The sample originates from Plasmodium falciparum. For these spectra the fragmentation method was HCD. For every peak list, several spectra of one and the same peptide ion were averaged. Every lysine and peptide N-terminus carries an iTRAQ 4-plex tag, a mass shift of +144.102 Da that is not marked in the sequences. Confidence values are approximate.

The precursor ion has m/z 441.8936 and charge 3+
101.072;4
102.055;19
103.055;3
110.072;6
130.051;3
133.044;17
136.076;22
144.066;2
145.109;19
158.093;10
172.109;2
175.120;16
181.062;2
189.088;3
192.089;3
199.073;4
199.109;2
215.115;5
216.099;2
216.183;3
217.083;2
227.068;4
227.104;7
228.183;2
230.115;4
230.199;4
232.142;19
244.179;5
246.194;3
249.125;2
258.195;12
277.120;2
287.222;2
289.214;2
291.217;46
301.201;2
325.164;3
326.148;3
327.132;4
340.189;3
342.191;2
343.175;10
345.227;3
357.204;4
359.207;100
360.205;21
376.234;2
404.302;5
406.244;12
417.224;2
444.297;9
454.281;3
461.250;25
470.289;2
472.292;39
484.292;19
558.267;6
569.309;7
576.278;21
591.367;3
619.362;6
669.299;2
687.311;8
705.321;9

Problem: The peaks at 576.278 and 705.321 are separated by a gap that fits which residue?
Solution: Observed difference: 129.043. Matching residue: glutamate (E). Residue mass: 129.043.

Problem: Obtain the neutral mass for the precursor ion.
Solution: 1322.659 Da, calculated as (m/z − 1.00728) × 3.

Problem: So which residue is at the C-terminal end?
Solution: Arginine, written R.

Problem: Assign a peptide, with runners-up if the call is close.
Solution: VDIFEDTQGR
Probability correct: 99%

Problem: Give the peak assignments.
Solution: imm Q = 101.072, imm E = 102.055, cleaved tag = 145.109, y1-NH3 = 158.093, y1 = 175.120, internal-DT-CO = 189.088, internal-DT-H2O = 199.073, y2-NH3 = 215.115, a1 = 216.183, internal-DT = 217.083, internal-TQ = 230.115, y2 = 232.142, b1 = 244.179, internal-FE-CO = 249.125, internal-FE = 277.120, y3-H2O = 342.191, y3-NH3 = 343.175, b2 = 359.207, y3 = 360.205, a3 = 444.297, b3-H2O = 454.281, y4 = 461.250, b3 = 472.292, y5-H2O = 558.267, y5 = 576.278, a4 = 591.367, b4 = 619.362, y6-H2O = 687.311, y6 = 705.321

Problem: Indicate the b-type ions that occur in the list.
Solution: b1, b2, b3 and b4.

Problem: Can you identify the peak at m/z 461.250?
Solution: m/z 461.250 is identified as y4, representing the last 4 residues (TQGR), charge 1+.

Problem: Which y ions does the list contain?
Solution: y1, y2, y3, y4, y5 and y6.